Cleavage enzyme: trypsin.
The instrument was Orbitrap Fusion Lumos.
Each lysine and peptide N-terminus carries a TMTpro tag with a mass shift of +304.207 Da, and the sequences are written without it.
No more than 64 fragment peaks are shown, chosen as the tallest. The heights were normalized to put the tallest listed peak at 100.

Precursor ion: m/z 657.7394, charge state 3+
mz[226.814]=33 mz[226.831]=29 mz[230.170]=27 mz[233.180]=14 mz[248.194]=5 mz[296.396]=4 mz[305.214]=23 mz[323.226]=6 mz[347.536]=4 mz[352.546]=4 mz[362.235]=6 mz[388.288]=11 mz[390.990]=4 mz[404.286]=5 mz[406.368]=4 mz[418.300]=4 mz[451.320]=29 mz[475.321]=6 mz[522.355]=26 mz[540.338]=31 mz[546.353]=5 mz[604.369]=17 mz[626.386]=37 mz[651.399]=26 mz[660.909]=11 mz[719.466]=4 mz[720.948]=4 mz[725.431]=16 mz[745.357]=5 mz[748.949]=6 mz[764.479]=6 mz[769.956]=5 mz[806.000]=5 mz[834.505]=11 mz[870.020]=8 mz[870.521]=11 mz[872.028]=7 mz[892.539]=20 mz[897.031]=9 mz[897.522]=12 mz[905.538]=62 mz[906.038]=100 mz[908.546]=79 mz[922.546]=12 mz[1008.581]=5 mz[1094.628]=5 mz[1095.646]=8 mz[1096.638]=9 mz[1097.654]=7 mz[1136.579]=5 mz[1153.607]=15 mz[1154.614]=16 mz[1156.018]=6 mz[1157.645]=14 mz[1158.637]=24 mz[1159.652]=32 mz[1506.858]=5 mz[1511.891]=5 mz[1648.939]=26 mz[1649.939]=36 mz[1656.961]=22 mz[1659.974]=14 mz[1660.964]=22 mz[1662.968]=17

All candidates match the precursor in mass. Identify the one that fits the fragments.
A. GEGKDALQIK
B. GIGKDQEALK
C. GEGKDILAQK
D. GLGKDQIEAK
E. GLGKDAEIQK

Answer: D
Matched b and y ion counts: 3 for A, 8 for B, 3 for C, 12 for D and 6 for E.

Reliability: 0.99
Fragment annotation:
ion	m/z
cleaved tag	305.21
b1	362.24
y1	451.32
b2	475.32
y2	522.36
b5^2	540.34
b6^2	604.37
y3	651.40
b7^2	660.91
b8^2	725.43
y8^2	748.95
y4	764.48
y5	892.54